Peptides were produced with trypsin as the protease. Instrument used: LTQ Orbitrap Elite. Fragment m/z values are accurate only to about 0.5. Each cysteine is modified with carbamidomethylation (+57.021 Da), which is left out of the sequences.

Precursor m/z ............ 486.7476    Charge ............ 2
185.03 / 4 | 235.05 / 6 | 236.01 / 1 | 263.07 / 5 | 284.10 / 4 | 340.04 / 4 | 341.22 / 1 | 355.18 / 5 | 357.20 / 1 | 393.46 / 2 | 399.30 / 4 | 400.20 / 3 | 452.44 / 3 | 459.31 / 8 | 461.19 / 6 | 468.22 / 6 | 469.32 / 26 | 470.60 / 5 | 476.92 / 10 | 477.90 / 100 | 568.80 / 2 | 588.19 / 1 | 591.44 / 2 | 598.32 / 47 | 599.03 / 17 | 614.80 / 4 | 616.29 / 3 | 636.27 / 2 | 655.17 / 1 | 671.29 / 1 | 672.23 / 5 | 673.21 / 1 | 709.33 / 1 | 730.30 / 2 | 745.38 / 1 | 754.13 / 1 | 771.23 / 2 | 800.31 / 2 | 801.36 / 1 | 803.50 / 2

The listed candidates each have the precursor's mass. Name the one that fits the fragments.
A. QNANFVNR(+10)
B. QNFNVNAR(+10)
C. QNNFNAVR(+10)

The peptide is QNNFNAVR(+10) (C).

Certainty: 99%
Assigned peaks: 185.03 y_1+; 235.05 y_4++; 284.10 y_2+; 340.04 b_3-NH3+; 355.18 y_3+; 469.32 y_4+; 477.90 p-H2O++; 598.32 y_5-H2O+; 616.29 y_5+; 672.23 b_6-NH3+; 673.21 b_6-NH3+ isotope; 730.30 y_6+; 771.23 b_7-NH3+